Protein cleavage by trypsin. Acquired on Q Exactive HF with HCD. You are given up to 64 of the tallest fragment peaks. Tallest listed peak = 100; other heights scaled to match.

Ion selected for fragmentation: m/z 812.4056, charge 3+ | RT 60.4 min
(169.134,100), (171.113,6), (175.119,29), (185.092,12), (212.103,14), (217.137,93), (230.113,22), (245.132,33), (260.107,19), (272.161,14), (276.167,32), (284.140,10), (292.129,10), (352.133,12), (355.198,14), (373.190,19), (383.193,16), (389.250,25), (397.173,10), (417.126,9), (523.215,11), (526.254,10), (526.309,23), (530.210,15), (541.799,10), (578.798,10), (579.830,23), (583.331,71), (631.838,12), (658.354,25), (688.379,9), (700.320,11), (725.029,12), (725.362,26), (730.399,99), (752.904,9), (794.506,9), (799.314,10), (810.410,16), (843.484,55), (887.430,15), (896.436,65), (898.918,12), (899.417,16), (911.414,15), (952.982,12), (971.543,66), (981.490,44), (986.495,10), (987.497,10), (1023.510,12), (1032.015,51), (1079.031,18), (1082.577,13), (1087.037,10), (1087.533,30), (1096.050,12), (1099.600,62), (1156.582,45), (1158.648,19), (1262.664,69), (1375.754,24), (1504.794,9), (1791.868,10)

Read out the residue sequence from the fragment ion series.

The precursor sits at m/z 812.4056 with charge 3+, so the neutral mass is 2434.195 Da.

y ladder (C-terminus first), start = water + proton (19.018):
y1 175.119: +156.101 = R
y2 276.167: +101.048 = T
y3 389.250: +113.083 = L/I
y4 526.309: +137.059 = H
y5 583.331: +57.022 = G
y6 730.399: +147.068 = F
y7 843.484: +113.085 = L/I
y8 971.543: +128.059 = Q
y9 1099.600: +128.057 = Q
y10 1262.664: +163.064 = Y
y11 1375.754: +113.090 = L/I
y12 1504.794: +129.040 = E
y? 1791.868: +287.074 = unidentified residues
The gap from the last y ion to the whole peptide (MH+) is 643.33, which corresponds to unidentified residues

From a start of one proton (1.007), the b ions read from the N-terminal end:
b2 245.132: +244.125 = a gap that may be F + P, or L/I + M (this step gives no order)
b3 373.190: +128.058 = Q

b 373.190 plus y 1791.868 differs from the neutral mass plus two protons by 271.15 = unidentified residues

Combined: [244.125]Q[271.15][287.074]ELYQQLFGHLTR. These steps give only the mass of each gap. L stands for leucine or isoleucine, which have the same mass.

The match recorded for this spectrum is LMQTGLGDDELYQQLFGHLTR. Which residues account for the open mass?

244.125 = LM (calculated 244.125)
271.15 = TGL (calculated 271.153)
287.074 = GDD (calculated 287.075)
The whole peptide comes to 2434.195 Da, against 2434.195 measured.

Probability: 99%
Fragment annotation: [(171.113, "internal GL"), (175.119, "y1+"), (212.103, "internal QT-H2O"), (217.137, "a2+"), (230.113, "internal QT"), (245.132, "b2+"), (260.107, "internal MQ"), (272.161, "internal TGL"), (276.167, "y2+"), (292.129, "internal YQ"), (373.190, "b3+"), (389.250, "y3+"), (417.126, "internal GDDE"), (526.309, "y4+"), (583.331, "y5+"), (631.838, "y10++"), (688.379, "y11++"), (730.399, "y6+"), (752.904, "y12++"), (810.410, "y13++"), (843.484, "y7+"), (887.430, "y15-H2O++"), (896.436, "y15++"), (952.982, "y16++"), (971.543, "y8+"), (981.490, "y17++"), (1032.015, "y18++"), (1082.577, "y9-NH3+"), (1087.037, "y19-H2O++"), (1087.533, "y19-NH3++"), (1096.050, "y19++"), (1099.600, "y9+"), (1262.664, "y10+"), (1375.754, "y11+"), (1504.794, "y12+"), (1791.868, "y15+")]